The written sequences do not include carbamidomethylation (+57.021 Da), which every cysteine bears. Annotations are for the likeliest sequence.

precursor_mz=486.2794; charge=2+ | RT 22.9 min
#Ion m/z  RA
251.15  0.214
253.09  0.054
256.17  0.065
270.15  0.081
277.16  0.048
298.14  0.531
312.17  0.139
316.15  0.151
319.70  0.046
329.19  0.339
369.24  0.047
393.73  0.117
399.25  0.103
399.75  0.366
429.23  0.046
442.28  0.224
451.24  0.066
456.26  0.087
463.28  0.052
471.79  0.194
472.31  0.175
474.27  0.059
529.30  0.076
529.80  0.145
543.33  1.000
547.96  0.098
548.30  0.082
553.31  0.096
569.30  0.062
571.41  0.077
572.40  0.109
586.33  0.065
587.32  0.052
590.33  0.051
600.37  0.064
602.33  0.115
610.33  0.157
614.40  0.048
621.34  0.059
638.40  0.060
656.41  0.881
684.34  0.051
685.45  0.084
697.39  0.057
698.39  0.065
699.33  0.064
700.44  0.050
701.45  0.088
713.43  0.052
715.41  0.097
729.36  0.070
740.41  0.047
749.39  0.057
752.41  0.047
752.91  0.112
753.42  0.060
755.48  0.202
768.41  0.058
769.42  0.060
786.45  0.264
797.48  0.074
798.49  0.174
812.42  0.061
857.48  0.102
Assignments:
- 298.14: b3-H2O
- 312.17: y3-NH3
- 316.15: b3
- 319.70: y6-H2O 2+
- 329.19: y3
- 369.24: y7-H2O 2+
- 429.23: b4
- 442.28: y4
- 543.33: y5
- 638.40: y6-H2O
- 656.41: y6
- 755.48: y7
Peptide call: DTVLTLPGR
Probability: 99%
Close rivals: n/a
Mods: none
Chemical formula: C42H74N12O14
Precursor mass error: -0.5 ppm
Share of listed intensity explained: 43%
Backbone bonds with an ion: 5 of 8
Source protein: Oxidoreductase, short-chain dehydrogenase/reductase family (MXAN_1977, Q1DAW1)
Protein's organism: Myxococcus xanthus
Stretches of unproven order: D1-T2, P7-R9

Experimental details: Sample source (organism): Myxococcus xanthus DK 1622. Sample conditions: strain: DK1622 background; material: cells. Protein digestion was performed with trypsin. Run on Orbitrap Exploris 480, fragmented with HCD.